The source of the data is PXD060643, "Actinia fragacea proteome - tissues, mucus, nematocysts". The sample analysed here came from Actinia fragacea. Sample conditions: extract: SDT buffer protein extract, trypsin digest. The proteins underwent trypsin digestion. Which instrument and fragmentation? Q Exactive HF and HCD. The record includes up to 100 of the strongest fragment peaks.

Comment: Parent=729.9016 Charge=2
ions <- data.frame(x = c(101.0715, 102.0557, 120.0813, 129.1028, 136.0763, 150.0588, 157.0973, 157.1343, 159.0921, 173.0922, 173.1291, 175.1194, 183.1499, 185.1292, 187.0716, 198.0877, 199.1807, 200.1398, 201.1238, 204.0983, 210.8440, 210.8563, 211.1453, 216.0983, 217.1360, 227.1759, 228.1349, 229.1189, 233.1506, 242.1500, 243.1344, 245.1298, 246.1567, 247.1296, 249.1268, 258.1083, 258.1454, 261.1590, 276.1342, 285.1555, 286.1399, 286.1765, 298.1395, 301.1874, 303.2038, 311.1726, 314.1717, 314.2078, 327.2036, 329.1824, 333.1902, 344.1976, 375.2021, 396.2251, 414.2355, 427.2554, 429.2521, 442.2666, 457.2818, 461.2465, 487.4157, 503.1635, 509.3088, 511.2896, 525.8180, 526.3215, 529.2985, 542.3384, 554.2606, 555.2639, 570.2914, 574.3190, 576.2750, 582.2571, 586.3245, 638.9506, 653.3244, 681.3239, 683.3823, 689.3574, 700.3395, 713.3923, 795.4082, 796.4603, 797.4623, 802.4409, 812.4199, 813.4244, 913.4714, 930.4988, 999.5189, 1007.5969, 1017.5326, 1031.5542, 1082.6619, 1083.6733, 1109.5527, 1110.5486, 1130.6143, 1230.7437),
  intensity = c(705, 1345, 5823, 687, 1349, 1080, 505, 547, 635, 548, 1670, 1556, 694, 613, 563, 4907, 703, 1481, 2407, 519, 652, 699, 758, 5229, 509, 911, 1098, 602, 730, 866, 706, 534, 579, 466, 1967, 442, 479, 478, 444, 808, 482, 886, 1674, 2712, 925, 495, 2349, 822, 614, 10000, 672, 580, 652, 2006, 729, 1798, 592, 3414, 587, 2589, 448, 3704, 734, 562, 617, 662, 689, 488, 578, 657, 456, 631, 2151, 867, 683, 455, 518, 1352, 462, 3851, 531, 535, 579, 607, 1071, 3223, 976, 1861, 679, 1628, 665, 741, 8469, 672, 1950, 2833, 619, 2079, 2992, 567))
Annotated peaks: 175.1194 is y1 +R, 246.1567 is y2 +A, 333.1902 is y3 +S, 461.2465 is y4 +Q, 576.2750 is y5 +D, 689.3574 is y6 +L, 802.4409 is y7 +I, 930.4988 is y8 +Q, 1017.5326 is y9 +S, 1130.6143 is y10 +L, 216.0983 is b2 +[Carbamyl]-TA, 329.1824 is b3 +L, 442.2666 is b4 +L, 529.2985 is b5 +S, 913.4714 is y8-NH3, 999.5189 is y9-H2O, 198.0877 is b2-H2O, 311.1726 is b3-H2O, 511.2896 is b5-H2O, 301.1874 is a3, 157.1343 is int AL-CO, 173.1291 is int LS-CO, 185.1292 is int AL, 199.1807 is int LL-CO, 201.1238 is int LS, 227.1759 is int LL, 229.1189 is int LD, 242.1500 is int QI, 314.2078 is int LLS, 101.0715 is imm. Q
Ranked matches:
1. [Carbamyl]-TALLSQILDQSAR | 85%
Mods: carbamylation on the N-terminus
Formula: C61H107N19O22
Calculated monoisotopic mass: 1457.7838 Da
Precursor mass error: +3.3 ppm
Share of listed intensity explained: 49%
Measured neutral mass: 1457.789 Da
Order not fixed by the main ion series: T1-A2